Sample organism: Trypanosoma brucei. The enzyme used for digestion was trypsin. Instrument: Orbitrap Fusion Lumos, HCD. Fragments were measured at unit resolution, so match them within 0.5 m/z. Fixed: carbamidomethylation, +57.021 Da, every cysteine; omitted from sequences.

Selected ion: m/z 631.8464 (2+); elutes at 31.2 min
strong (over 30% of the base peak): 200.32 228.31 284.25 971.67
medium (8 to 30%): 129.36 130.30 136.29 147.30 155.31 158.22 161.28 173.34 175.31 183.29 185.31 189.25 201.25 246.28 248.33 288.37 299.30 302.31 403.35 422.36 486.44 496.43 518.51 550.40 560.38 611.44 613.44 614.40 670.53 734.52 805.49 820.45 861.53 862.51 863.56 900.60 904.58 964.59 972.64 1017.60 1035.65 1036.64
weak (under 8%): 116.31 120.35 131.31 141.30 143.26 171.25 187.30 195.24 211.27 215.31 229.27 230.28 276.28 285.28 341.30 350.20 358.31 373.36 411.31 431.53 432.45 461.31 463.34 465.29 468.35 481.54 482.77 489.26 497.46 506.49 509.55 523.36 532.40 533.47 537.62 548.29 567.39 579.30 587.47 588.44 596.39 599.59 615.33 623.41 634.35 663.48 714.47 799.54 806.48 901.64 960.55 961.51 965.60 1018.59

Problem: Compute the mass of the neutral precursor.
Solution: From (m/z − 1.00728) × 2 we get 1261.678 Da.

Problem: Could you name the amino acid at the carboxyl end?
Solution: Lysine (K).

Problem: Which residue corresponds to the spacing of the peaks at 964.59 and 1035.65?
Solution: The gap amounts to 71.06; the matching residue is alanine (A) at residue mass 71.04.

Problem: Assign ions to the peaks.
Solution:
y1: 147.30
a2: 200.32
b2-NH3: 211.27
b2: 228.31
b3: 299.30
y3: 422.36
y9++: 518.51
y4-H2O: 532.40
y4-NH3: 533.47
y4: 550.40
y5: 663.48
y6: 734.52
y7: 863.56
a9: 960.55
y8: 964.59
y8 isotope: 965.60
y9-H2O: 1017.60
y9: 1035.65
y9 isotope: 1036.64

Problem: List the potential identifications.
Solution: NIATEALQM(ox)KK, confident, 99%